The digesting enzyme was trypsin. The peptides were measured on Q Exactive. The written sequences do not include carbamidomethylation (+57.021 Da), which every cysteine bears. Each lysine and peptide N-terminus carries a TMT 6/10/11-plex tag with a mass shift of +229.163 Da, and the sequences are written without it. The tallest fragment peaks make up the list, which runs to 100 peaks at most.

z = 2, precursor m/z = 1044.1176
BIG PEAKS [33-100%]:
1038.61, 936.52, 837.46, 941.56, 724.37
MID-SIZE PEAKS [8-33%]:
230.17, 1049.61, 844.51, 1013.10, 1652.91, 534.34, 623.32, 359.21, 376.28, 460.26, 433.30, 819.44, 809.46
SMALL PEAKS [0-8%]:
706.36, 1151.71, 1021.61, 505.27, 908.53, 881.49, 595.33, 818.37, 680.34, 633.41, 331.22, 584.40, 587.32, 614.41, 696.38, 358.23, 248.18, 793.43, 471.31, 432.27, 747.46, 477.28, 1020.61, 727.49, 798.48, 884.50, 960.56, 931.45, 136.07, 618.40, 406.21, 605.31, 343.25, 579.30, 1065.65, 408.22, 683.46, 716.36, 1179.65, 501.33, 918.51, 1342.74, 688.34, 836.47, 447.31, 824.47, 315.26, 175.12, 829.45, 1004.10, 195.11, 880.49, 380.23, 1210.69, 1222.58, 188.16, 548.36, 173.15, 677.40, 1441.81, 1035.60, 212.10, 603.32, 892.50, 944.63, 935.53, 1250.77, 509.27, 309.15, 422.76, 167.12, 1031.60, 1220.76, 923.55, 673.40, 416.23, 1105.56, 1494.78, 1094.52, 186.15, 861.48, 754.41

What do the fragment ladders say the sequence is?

The uncharged mass of the precursor at m/z 1044.1176 (2+) is 2086.221 Da.

Stepping through the y ions from the C-terminus, beginning from water plus a proton (19.018):
y1 376.28: +357.26 = K(+229.16)
y2 433.30: +57.02 = G
y3 534.34: +101.04 = T
y4 633.41: +99.07 = V
y5 747.46: +114.05 = N
y6 844.51: +97.05 = P
y7 941.56: +97.05 = P
y8 1038.61: +97.05 = P
y9 1151.71: +113.10 = L/I
y10 1250.77: +99.06 = V
Taking the last y ion from MH+ leaves 836.46 = a gap of unknown composition

b ions: N-terminus first, starting mass one proton (1.007):
b1 359.21: +358.20 = E with the terminal +229.16
b2 460.26: +101.05 = T
b3 623.32: +163.06 = Y
b4 724.37: +101.05 = T
b5 837.46: +113.09 = L/I
b6 936.52: +99.06 = V
b7 1049.61: +113.09 = L/I

Match: ETYTIVIPPPNVTGK, calculated mass 2086.208 Da. The steps do not tell L from I, so the letters chosen there are not shown by the ladders.

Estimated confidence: 90%
Marked peaks: 376.28 -> y1 | 433.30 -> y2 | 534.34 -> y3 | 633.41 -> y4 | 747.46 -> y5 | 844.51 -> y6 | 941.56 -> y7 | 1038.61 -> y8 | 1151.71 -> y9 | 1250.77 -> y10 | 359.21 -> b1 | 460.26 -> b2 | 623.32 -> b3 | 724.37 -> b4 | 837.46 -> b5 | 936.52 -> b6 | 1049.61 -> b7 | 923.55 -> y7-H2O | 1020.61 -> y8-H2O | 605.31 -> b3-H2O | 706.36 -> b4-H2O | 819.44 -> b5-H2O | 918.51 -> b6-H2O | 1031.60 -> b7-H2O | 331.22 -> a1 | 432.27 -> a2 | 595.33 -> a3 | 696.38 -> a4 | 809.46 -> a5 | 908.53 -> a6 | 1035.60 -> prec-NH3^2 | 167.12 -> int(PP-CO) | 195.11 -> int(PP) | 212.10 -> int(PN) | 309.15 -> int(PPN) | 406.21 -> int(PPPN) | 408.22 -> int(PPNV) | 505.27 -> int(PPPNV) | 509.27 -> int(PPNVT) | 136.07 -> Y immonium | 230.17 -> intact tag